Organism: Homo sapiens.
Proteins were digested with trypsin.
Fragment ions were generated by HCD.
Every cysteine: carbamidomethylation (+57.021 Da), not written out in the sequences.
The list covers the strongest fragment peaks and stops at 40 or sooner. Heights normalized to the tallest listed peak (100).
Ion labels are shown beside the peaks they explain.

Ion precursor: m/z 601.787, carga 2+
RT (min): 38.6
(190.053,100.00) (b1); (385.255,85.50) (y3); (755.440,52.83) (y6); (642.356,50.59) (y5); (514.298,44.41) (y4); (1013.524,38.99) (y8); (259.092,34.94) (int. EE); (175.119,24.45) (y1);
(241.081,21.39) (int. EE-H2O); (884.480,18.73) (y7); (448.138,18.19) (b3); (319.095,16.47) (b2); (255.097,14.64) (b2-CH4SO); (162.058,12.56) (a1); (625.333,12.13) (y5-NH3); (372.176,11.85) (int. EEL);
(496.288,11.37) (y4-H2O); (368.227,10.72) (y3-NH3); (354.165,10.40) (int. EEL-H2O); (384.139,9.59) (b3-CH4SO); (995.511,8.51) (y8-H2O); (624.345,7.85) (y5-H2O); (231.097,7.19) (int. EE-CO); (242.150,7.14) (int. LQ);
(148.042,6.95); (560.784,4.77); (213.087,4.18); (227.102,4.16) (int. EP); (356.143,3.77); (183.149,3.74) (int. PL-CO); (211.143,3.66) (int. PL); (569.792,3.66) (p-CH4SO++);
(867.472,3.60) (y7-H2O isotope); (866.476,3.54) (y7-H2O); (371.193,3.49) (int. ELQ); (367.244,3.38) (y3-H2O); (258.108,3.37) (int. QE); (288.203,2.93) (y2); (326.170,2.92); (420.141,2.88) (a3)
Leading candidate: [+42.0106]-M[+15.9949]EELQEPLR, very high
Molecular formula: C50H83N13O19S | Calculated mass: 1201.5649 Da | Share of listed intensity explained: 97% | Cleavages seen: 8 of 8 | Source protein: RNA polymerase II elongation factor ELL3 (ELL3, Q9HB65) | Organism: Homo sapiens | Observed mass: 1201.559 Da | Order taken from the database: none